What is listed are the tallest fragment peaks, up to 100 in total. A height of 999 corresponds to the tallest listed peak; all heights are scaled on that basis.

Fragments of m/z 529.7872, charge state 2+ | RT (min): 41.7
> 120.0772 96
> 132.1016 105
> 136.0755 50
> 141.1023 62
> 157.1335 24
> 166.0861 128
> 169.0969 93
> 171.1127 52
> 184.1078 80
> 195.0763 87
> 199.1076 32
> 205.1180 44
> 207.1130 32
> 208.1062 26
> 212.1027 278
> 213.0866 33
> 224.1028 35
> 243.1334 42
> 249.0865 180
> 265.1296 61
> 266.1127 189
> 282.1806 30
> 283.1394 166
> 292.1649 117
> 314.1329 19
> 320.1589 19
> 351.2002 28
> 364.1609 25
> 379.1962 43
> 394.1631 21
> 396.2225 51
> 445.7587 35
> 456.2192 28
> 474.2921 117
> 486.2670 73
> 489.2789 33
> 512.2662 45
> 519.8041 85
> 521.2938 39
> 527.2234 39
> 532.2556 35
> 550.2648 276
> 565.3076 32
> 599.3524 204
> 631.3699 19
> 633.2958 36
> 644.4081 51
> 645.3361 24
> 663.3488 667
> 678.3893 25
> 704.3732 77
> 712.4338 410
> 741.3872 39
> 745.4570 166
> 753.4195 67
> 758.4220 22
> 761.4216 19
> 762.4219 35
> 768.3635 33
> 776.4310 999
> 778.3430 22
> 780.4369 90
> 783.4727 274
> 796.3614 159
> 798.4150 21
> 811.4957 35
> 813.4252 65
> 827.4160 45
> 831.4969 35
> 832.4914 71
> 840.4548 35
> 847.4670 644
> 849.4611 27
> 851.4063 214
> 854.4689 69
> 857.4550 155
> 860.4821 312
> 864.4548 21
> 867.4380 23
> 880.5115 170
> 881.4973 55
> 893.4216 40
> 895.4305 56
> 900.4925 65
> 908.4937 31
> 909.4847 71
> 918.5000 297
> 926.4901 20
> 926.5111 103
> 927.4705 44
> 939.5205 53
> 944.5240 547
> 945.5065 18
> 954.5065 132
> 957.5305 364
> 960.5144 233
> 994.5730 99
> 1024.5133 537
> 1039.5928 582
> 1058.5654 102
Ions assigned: 132.1016 -> y1 +L; 394.1631 -> y3 +DM(+15.99); 550.2648 -> y4 +R; 663.3488 -> y5 +L; 776.4310 -> y6 +L; 847.4670 -> y7 +A; 944.5240 -> y8 +P; 212.1027 -> b2 +NP; 283.1394 -> b3 +A; 396.2225 -> b4 +L; 780.4369 -> b7 +LRD; 927.4705 -> b8 +M(+15.99); 486.2670 -> y4-CH4SO; 532.2556 -> y4-H2O; 599.3524 -> y5-CH4SO; 645.3361 -> y5-H2O; 712.4338 -> y6-CH4SO; 758.4220 -> y6-H2O; 783.4727 -> y7-CH4SO; 926.5111 -> y8-H2O; 195.0763 -> b2-NH3; 265.1296 -> b3-H2O; 266.1127 -> b3-NH3; 379.1962 -> b4-NH3; 762.4219 -> b7-H2O; 184.1078 -> a2; 1058.5654 -> prec; 282.1806 -> PAL internal
Candidate: NPALLRDM(+15.99)L
Posterior probability: 0.99
PTMs: oxidation on M8 | Chemical formula: C45H79N13O14S | Precursor error: +0.8 ppm | Backbone bonds with an ion: 8 of 8 | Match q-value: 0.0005 | From protein: Protein DDI1 homolog 2 (DDI2, Q5TDH0) | Stretches of unproven order: none

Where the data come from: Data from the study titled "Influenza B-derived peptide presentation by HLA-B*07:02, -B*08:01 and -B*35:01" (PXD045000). Source organism: Homo sapiens. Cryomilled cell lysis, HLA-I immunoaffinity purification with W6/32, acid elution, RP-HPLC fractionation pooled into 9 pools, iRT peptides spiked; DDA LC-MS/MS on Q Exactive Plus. Recorded for this sample: strain: C1R.B*07:02; material: B-lymphoblastoid cells; genotype: transfected with HLA-B*07:02; treatment: uninfected; extract: HLA class I peptides immunopurified with W6/32 antibody; fraction: pool 7. Data were acquired on peptides that had not been treated with a protease.